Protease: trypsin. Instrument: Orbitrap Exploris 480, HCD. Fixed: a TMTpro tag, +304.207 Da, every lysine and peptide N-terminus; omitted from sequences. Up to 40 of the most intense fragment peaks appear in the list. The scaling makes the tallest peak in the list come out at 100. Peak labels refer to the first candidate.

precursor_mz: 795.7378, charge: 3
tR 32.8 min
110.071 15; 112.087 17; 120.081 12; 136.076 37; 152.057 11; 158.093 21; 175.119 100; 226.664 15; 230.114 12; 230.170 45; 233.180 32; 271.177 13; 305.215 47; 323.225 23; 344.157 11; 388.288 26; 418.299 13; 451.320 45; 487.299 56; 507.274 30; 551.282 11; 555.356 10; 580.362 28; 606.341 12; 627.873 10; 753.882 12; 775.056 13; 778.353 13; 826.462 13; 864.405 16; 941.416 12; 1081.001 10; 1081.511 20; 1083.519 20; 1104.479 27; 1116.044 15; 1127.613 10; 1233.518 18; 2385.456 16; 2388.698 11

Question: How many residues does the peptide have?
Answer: Residues: 14.

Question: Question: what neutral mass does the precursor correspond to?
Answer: It comes to 2384.192 Da, via (m/z − 1.00728) × 3.

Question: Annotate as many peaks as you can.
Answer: 175.119 -> y1 +R | 778.353 -> y6 | 941.416 -> y7 +Y | 1104.479 -> y8 +Y | 1233.518 -> y9 +E | 507.274 -> b2 +SD | 606.341 -> b3 +V | 158.093 -> y1-NH3 | 344.157 -> int TQN | 112.087 -> imm. R-NH3 | 136.076 -> imm. Y | 305.215 -> cleaved tag

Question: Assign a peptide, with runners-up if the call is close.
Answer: {"SDVNKEYYTQNMER": "99%"}